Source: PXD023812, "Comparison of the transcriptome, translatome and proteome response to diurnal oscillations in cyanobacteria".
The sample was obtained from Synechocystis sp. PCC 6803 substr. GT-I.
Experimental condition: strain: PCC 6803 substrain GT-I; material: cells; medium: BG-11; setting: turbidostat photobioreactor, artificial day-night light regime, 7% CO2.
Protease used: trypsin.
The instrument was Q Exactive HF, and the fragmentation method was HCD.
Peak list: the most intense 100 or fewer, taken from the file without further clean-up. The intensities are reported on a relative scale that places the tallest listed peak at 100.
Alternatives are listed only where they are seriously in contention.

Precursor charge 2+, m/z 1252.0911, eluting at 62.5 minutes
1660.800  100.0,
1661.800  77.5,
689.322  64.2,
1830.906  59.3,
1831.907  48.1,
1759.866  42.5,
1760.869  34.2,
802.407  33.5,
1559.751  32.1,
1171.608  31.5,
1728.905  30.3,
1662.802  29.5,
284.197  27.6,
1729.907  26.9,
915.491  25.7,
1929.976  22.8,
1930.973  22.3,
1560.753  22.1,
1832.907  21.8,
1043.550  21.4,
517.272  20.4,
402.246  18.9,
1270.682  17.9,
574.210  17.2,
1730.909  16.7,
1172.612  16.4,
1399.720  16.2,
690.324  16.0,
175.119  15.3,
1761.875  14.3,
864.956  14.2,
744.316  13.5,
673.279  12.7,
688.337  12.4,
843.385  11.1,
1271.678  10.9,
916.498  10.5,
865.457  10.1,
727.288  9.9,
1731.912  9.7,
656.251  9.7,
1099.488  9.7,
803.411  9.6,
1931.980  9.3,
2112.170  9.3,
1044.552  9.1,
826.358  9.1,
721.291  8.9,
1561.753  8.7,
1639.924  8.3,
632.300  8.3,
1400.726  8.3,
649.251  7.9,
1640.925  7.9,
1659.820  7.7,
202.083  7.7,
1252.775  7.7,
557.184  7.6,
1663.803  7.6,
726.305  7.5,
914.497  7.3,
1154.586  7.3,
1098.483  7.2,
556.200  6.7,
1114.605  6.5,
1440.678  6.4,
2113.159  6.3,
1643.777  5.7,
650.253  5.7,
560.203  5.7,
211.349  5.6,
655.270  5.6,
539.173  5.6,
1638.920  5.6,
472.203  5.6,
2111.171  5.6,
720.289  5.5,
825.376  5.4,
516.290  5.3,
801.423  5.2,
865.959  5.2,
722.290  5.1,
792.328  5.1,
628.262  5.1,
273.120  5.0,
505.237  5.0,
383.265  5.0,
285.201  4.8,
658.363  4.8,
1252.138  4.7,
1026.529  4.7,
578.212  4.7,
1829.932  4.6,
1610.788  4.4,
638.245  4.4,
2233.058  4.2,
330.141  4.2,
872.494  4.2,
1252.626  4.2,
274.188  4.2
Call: NSAGN[Deamidated]EVAVTC[Carbamidomethyl]EVQQLLGDN[Deamidated]QVR
How sure: 95%
Mods: deamidation on N5, carbamidomethylation on C11 and deamidation on N20
Precursor error: +0.8 ppm
Matched intensity: 76%
Bonds covered: 20 of 22
Source protein: ATP synthase subunit beta (atpD, P26527)
Measured neutral mass: 2502.168 Da
Identified fragments: y1+ (175.12) | y2+ (274.19) | y3+ (402.25) | y4+ (517.27) | y5+ (632.30) | y6+ (689.32) | y7+ (802.41) | y8+ (915.49) | y9+ (1043.55) | y10+ (1171.61) | y11+ (1270.68) | y12+ (1399.72) | y13+ (1559.75) | y14+ (1660.80) | y15+ (1759.87) | y16+ (1830.91) | y17+ (1929.98) | b2+ (202.08) | b3+ (273.12) | b4+ (330.14) | b6+ (574.21) | b7+ (673.28) | b8+ (744.32) | b9+ (843.39) | y9-NH3+ (1026.53) | y10-NH3+ (1154.59) | y14-NH3+ (1643.78) | b6-H2O+ (556.20) | b6-NH3+ (557.18) | b7-H2O+ (655.27) | b7-NH3+ (656.25) | b8-H2O+ (726.31) | b8-NH3+ (727.29) | b9-H2O+ (825.38) | b9-NH3+ (826.36) | int(LLG) (284.20) | int(LLG) isotope (285.20) | y6+ isotope (690.32) | y7+ isotope (803.41) | y8+ isotope (916.50) | y9+ isotope (1044.55) | y10+ isotope (1172.61) | y11+ isotope (1271.68) | y12+ isotope (1400.73) | y13+ isotope (1560.75) | y13+ 2nd isotope (1561.75) | y14+ isotope (1661.80) | y14+ 2nd isotope (1662.80) | y14+ 3rd isotope (1663.80) | y15+ isotope (1760.87) | y15+ 2nd isotope (1761.88) | y16+ isotope (1831.91) | y16+ 2nd isotope (1832.91) | y17+ isotope (1930.97) | y17+ 2nd isotope (1931.98)